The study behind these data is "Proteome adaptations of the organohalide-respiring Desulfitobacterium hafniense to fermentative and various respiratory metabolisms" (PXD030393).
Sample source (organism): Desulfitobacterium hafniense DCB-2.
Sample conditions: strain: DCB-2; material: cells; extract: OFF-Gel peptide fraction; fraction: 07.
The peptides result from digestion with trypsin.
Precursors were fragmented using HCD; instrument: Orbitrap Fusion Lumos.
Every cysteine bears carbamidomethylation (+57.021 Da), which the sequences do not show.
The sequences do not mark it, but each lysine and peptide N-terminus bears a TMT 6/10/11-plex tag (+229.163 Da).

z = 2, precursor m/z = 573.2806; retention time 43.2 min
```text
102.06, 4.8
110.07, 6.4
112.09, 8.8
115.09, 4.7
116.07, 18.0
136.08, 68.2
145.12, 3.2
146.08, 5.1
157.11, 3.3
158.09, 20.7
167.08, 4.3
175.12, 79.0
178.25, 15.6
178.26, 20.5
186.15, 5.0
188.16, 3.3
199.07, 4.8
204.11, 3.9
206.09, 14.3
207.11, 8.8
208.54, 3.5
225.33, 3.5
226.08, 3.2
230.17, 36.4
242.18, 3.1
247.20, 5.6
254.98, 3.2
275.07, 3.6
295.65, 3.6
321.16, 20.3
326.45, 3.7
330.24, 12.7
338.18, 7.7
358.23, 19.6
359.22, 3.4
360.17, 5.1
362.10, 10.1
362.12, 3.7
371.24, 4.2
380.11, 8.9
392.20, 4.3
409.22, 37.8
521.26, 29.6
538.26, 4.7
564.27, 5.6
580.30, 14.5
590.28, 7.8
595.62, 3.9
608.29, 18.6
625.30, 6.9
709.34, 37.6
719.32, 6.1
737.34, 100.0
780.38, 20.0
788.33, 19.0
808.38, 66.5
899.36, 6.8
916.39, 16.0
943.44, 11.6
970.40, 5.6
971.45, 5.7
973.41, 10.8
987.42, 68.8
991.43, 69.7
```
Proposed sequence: QM(diox)SEAYR, good, 90%
Modified residues: dioxidation on M2; Formula: C44[13C]4H77N12[15N]O17S; Monoisotopic mass: 1144.5386 Da; Precursor mass error: +7.1 ppm; From protein: Isoleucine--tRNA ligase (ileS, B8FT35); Location: 639-645; Protein's organism: Desulfitobacterium hafniense; Measured neutral mass: 1144.547 Da
Fragment assignments:
```text
102.06, 4.8 (E immonium)
110.07, 6.4 (?)
112.09, 8.8 (R-NH3 immonium)
115.09, 4.7 (?)
116.07, 18.0 (?)
136.08, 68.2 (Y immonium)
145.12, 3.2 (?)
146.08, 5.1 (?)
157.11, 3.3 (y(1)-H2O)
158.09, 20.7 (y(1)-NH3)
167.08, 4.3 (?)
175.12, 79.0 (y(1))
178.25, 15.6 (?)
178.26, 20.5 (?)
186.15, 5.0 (?)
188.16, 3.3 (?)
199.07, 4.8 (?)
204.11, 3.9 (?)
206.09, 14.3 (?)
207.11, 8.8 (?)
208.54, 3.5 (?)
225.33, 3.5 (?)
226.08, 3.2 (?)
230.17, 36.4 (cleaved tag)
242.18, 3.1 (?)
247.20, 5.6 (?)
254.98, 3.2 (?)
275.07, 3.6 (?)
295.65, 3.6 (?)
321.16, 20.3 (y(2)-NH3)
326.45, 3.7 (?)
330.24, 12.7 (a(1))
338.18, 7.7 (y(2))
358.23, 19.6 (b(1))
359.22, 3.4 (?)
360.17, 5.1 (?)
362.10, 10.1 (int(M(diox)SE-H2O))
362.12, 3.7 (?)
371.24, 4.2 (?)
380.11, 8.9 (int(M(diox)SE))
392.20, 4.3 (y(3)-NH3)
409.22, 37.8 (y(3))
521.26, 29.6 (b(2))
538.26, 4.7 (y(4))
564.27, 5.6 (p-H2O²⁺)
580.30, 14.5 (a(3))
590.28, 7.8 (b(3)-H2O)
595.62, 3.9 (?)
608.29, 18.6 (b(3))
625.30, 6.9 (y(5))
709.34, 37.6 (a(4))
719.32, 6.1 (b(4)-H2O)
737.34, 100.0 (b(4))
780.38, 20.0 (a(5))
788.33, 19.0 (y(6))
808.38, 66.5 (b(5))
899.36, 6.8 (?)
916.39, 16.0 (?)
943.44, 11.6 (?)
970.40, 5.6 (?)
971.45, 5.7 (?)
973.41, 10.8 (?)
987.42, 68.8 (?)
991.43, 69.7 (?)
```